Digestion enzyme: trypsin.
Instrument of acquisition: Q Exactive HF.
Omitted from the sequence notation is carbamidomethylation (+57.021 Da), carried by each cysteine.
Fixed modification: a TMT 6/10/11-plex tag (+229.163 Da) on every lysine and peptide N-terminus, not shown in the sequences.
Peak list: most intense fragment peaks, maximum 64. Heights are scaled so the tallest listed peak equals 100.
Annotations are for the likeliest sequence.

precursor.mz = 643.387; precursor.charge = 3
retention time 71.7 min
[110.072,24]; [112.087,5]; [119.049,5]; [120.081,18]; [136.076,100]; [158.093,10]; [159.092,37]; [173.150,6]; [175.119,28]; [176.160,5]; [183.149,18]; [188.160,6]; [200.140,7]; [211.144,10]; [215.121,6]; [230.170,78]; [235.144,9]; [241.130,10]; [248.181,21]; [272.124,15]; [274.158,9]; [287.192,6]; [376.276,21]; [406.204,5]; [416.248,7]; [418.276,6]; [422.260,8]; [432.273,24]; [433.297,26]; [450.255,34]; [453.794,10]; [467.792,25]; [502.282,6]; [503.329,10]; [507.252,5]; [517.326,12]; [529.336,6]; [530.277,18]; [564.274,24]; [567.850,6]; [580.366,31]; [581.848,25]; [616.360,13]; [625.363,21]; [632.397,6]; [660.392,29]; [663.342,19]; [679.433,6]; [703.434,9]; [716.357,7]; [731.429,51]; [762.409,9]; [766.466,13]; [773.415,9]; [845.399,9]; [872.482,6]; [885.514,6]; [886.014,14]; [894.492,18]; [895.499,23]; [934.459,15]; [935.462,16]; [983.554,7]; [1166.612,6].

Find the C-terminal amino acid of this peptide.
Lysine, symbol K.

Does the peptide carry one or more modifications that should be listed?
No, nothing to report.

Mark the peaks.
376.276 is y1, 433.297 is y2, 580.366 is y3, 679.433 is y4, 766.466 is y5, 432.273 is b3++, 467.792 is b4++, 517.326 is b5++, 581.848 is b6++, 625.363 is b7++, 616.360 is b7-H2O++, 120.081 is imm. F, 230.170 is tag ion

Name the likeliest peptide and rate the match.
FKEAVESVFGK
Conf.: very strong, 99%
Probable second peptide in the scan: GYPLAYVGDVVGTGSSR, 3+, precursor 643.01. Ions: 175.119 is y1, 406.204 is y4, 450.255 is b2, 507.252 is y5, 564.274 is y6, 660.392 is b4, 663.342 is y7, 731.429 is b5, 762.409 is y8, 894.492 is b6, 934.459 is y10